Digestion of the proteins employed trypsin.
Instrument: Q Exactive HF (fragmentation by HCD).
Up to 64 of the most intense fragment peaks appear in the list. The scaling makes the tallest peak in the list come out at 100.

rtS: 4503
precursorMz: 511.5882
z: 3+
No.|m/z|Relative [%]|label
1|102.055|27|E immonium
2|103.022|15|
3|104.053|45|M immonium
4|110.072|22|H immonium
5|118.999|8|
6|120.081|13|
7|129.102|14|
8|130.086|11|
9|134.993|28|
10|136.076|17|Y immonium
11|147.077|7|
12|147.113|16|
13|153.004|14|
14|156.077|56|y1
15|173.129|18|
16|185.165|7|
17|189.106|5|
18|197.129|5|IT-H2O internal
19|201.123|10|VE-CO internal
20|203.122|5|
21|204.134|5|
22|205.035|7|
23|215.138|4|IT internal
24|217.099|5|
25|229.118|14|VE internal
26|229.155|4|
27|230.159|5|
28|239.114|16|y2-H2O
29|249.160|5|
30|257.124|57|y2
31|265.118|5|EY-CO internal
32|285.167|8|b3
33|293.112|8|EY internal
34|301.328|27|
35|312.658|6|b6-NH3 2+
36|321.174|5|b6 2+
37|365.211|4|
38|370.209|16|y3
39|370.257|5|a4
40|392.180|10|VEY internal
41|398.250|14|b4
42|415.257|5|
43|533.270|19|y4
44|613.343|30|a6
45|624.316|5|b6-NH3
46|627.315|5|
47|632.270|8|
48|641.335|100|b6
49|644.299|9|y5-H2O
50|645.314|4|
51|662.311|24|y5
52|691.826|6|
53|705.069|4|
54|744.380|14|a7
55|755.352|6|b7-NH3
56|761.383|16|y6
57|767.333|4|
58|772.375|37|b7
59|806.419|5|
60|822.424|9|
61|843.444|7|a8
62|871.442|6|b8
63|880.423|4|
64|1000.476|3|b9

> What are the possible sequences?
RAGLNEMVEYITH (almost certain)

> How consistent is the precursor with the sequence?
The computed m/z is 511.5890; the error is therefore -1.7 ppm.

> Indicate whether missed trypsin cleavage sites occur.
1 in total, after R1.

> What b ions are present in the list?
b3, b4, b6, b7, b8 and b9.

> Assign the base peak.
m/z 641.335 is due to b6, that is, the first 6 residues (RAGLNE), charge 1+.